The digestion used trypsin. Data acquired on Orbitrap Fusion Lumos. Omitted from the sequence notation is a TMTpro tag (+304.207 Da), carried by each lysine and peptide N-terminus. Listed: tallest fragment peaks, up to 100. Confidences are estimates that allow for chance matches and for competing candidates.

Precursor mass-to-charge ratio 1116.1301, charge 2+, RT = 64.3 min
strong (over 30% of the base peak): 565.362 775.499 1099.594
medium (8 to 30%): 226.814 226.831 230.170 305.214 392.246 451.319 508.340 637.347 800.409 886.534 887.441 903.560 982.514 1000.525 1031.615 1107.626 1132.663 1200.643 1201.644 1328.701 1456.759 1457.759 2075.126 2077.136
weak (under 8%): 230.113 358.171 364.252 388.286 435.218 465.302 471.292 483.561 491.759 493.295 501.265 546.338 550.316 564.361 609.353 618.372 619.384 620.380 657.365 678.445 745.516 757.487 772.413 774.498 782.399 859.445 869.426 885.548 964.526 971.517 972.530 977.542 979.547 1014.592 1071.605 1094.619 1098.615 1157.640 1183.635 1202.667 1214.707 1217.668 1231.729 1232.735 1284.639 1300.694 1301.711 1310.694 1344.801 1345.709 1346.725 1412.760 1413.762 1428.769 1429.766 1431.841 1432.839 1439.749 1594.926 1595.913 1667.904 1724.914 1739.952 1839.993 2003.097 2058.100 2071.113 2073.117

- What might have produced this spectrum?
  * STGSYSLVTQQPLGGK: near certain

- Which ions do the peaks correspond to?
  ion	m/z
int. TQ	230.11
tag ion	305.21
int. TQQ	358.17
a1	364.25
b1	392.25
y1	451.32
a2	465.30
b2	493.30
y2	508.34
b3	550.32
y3	565.36
a4	609.35
b4	637.35
y4	678.45
a5	772.41
y5	775.50
b5-H2O	782.40
b5	800.41
a6	859.45
b6-H2O	869.43
y6-NH3	886.53
b6	887.44
y6	903.56
a7	972.53
b7-H2O	982.51
b7	1000.53
y7-NH3	1014.59
y7	1031.62
a8	1071.61
b8	1099.59
y8	1132.66
b9	1200.64
b9 iso1	1201.64
y9-NH3	1214.71
y9	1231.73
y9 iso1	1232.74
b10-H2O	1310.69
b10	1328.70
a11	1428.77
a11 iso1	1429.77
y11	1431.84
b11	1456.76
b11 iso1	1457.76